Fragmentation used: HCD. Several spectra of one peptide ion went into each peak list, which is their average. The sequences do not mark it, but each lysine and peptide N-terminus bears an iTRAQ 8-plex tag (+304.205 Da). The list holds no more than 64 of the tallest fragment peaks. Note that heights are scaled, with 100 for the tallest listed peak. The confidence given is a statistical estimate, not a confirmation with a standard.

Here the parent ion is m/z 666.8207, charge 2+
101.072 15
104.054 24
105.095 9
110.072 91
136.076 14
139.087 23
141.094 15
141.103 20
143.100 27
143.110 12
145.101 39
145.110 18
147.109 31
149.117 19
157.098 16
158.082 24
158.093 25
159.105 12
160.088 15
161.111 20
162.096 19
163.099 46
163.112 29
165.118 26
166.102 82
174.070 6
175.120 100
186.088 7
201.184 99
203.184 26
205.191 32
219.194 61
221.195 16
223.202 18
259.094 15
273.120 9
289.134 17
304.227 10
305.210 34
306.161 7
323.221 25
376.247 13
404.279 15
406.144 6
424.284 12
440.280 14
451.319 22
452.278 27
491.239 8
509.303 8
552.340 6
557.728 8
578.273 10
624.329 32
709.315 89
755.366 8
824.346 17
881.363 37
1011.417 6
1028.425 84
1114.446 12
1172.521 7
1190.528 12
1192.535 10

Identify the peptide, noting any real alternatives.
FGN(+0.98)MSGQMR (0.99)

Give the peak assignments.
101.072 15 imm Q
104.054 24 imm M
105.095 9 ?
110.072 91 ?
136.076 14 ?
139.087 23 ?
141.094 15 ?
141.103 20 ?
143.100 27 ?
143.110 12 ?
145.101 39 ?
145.110 18 ?
147.109 31 ?
149.117 19 ?
157.098 16 ?
158.082 24 ?
158.093 25 y(1)-NH3
159.105 12 ?
160.088 15 ?
161.111 20 ?
162.096 19 ?
163.099 46 ?
163.112 29 ?
165.118 26 ?
166.102 82 ?
174.070 6 ?
175.120 100 y(1)
186.088 7 ?
201.184 99 ?
203.184 26 ?
205.191 32 ?
219.194 61 ?
221.195 16 ?
223.202 18 ?
259.094 15 ?
273.120 9 int SGQ
289.134 17 y(2)-NH3
304.227 10 ?
305.210 34 intact tag
306.161 7 y(2)
323.221 25 ?
376.247 13 ?
404.279 15 ?
406.144 6 ?
424.284 12 a(1)
440.280 14 ?
451.319 22 ?
452.278 27 b(1)
491.239 8 y(4)
509.303 8 b(2)
552.340 6 ?
557.728 8 ?
578.273 10 y(5)
624.329 32 b(3)
709.315 89 y(6)
755.366 8 b(4)
824.346 17 y(7)
881.363 37 y(8)
1011.417 6 ?
1028.425 84 ?
1114.446 12 ?
1172.521 7 ?
1190.528 12 ?
1192.535 10 ?

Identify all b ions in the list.
b1, b2, b3 and b4.

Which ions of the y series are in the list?
y1, y2, y4, y5, y6, y7 and y8.